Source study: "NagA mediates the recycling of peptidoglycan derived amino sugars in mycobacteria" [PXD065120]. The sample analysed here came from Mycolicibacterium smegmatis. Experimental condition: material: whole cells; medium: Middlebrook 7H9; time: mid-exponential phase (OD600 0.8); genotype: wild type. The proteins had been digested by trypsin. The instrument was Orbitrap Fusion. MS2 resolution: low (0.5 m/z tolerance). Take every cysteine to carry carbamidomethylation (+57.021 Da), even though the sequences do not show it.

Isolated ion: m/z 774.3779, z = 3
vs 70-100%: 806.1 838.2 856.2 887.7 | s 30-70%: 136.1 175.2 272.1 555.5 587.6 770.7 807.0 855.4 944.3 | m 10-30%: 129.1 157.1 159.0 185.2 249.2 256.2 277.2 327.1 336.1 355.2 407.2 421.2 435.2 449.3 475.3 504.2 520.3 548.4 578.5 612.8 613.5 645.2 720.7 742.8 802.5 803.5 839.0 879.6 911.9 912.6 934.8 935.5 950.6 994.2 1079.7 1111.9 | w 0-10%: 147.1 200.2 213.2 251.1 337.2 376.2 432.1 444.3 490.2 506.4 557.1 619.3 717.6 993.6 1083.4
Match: VGDYLVATVDDSTHQM[Oxidation]EIRR, near certain
Modified residues: oxidation on M16; Stretches of unproven order: T8-D10, S12-E17, I18-R19
Fragment assignments: 175.2 (y1); 444.3 (y3); 587.6 (y9^2+); 645.2 (y10^2+); 802.5 (y13^2+); 838.2 (y14^2+); 887.7 (y15^2+); 944.3 (y16^2+); 1083.4 (y18^2+); 1111.9 (y19^2+); 272.1 (b3); 435.2 (b4); 548.4 (b5); 129.1 (a2); 407.2 (a4); 520.3 (a5); 157.1 (b2 or y1-H2O); 136.1 (immonium Y)